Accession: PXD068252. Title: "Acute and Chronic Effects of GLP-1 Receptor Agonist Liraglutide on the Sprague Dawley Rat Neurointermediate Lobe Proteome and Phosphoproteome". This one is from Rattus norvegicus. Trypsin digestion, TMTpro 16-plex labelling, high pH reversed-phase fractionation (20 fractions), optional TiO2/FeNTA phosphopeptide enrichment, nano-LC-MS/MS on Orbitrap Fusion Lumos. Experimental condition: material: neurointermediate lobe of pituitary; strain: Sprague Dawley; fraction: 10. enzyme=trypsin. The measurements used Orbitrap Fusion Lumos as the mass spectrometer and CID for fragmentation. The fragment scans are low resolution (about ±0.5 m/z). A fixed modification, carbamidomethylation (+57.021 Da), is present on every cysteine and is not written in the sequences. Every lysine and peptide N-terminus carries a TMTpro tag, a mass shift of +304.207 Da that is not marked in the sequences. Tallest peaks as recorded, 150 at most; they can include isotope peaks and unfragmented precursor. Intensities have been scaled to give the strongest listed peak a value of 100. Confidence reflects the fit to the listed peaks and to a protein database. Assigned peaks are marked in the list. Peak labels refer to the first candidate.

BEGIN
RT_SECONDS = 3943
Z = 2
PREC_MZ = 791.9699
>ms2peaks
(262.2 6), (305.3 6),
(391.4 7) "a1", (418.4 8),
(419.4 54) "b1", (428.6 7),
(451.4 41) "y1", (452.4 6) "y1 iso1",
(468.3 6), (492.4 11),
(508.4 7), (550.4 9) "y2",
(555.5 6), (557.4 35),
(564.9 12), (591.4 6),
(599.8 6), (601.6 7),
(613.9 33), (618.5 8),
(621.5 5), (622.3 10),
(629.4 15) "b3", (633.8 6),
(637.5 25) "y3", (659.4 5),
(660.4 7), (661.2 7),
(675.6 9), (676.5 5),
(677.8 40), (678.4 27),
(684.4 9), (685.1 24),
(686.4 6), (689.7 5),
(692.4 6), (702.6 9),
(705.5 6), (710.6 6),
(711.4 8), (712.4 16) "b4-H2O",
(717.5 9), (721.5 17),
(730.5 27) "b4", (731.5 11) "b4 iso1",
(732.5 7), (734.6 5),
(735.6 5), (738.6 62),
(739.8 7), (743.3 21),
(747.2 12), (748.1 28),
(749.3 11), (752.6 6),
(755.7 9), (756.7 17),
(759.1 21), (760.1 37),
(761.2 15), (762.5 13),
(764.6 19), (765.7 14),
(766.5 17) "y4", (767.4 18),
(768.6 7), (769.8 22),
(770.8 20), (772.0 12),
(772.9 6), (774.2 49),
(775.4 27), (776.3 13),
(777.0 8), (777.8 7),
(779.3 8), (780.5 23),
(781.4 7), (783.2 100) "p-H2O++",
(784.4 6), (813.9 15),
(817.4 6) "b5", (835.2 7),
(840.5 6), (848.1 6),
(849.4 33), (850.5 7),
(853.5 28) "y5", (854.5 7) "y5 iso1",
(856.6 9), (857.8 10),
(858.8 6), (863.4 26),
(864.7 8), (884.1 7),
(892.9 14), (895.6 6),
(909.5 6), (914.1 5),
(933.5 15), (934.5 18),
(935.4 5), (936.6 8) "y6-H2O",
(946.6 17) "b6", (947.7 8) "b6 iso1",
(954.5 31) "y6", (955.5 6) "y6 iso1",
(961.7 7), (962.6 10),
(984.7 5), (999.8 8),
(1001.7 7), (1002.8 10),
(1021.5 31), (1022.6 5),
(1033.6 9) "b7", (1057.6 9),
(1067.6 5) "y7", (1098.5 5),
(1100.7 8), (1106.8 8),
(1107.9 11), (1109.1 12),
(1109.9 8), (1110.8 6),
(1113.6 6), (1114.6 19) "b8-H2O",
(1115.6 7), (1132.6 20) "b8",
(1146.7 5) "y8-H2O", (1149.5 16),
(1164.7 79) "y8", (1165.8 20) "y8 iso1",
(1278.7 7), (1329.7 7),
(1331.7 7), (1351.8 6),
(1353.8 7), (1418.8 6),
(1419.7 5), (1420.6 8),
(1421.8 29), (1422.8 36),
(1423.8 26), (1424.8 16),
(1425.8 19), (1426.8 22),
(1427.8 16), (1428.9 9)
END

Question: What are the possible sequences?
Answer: NPLTSESVK (99%)